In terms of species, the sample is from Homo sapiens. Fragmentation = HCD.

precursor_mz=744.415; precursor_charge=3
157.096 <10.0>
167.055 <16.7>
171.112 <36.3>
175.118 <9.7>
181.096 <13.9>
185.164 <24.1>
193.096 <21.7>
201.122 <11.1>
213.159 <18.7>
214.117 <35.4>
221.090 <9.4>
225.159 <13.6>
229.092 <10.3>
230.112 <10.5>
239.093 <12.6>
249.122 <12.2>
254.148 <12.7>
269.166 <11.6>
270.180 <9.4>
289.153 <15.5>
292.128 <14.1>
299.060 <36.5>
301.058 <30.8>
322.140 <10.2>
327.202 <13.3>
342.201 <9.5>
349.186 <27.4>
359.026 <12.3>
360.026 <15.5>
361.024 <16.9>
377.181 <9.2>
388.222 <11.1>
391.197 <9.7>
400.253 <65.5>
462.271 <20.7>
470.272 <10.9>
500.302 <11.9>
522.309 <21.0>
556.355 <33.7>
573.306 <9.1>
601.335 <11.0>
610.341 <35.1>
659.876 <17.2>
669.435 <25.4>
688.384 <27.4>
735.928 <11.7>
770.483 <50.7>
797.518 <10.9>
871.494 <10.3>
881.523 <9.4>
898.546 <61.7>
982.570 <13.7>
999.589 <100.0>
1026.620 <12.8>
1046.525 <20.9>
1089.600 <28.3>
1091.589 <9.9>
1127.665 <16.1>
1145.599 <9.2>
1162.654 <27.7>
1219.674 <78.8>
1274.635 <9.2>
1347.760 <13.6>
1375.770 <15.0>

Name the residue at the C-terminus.
The residue is lysine (K).

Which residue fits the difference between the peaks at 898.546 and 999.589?
Subtraction gives 101.043, which matches the residue mass of threonine (T) (101.048).

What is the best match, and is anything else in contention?
- KVNNSSLIGVGYTQTLRPGVK - high

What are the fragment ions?
157.096 int. GV | 171.112 int. IG | 193.096 int. GY-28 | 201.122 int. SL | 214.117 int. VN | 221.090 int. GY | 229.092 int. NN | 230.112 int. TQ | 254.148 int. PGV | 270.180 int. IGV | 322.140 int. GYT | 327.202 int. IGVG | 377.181 int. GVGY | 400.253 y4 | 500.302 y9^2+ | 556.355 y5 | 601.335 y11-18^2+ | 610.341 y11^2+ | 659.876 y12^2+ | 669.435 y6 | 688.384 y13^2+ | 735.928 y14-18^2+ | 770.483 y7 | 881.523 y8-17 | 898.546 y8 | 982.570 y9-17 | 999.589 y9 | 1162.654 y10 | 1219.674 y11 | 1375.770 y13

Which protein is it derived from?
Non-selective voltage-gated ion channel VDAC2 (VDAC2, P45880), residues 247 to 267.

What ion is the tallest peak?
m/z 999.589: y9, the last 9 residues (TQTLRPGVK), charge 1+.

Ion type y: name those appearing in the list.
y4, y5, y6, y7, y8, y9, y10, y11, y12 and y13.

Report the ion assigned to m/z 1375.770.
m/z 1375.770 is due to y13, that is, the last 13 residues (GVGYTQTLRPGVK), charge 1+.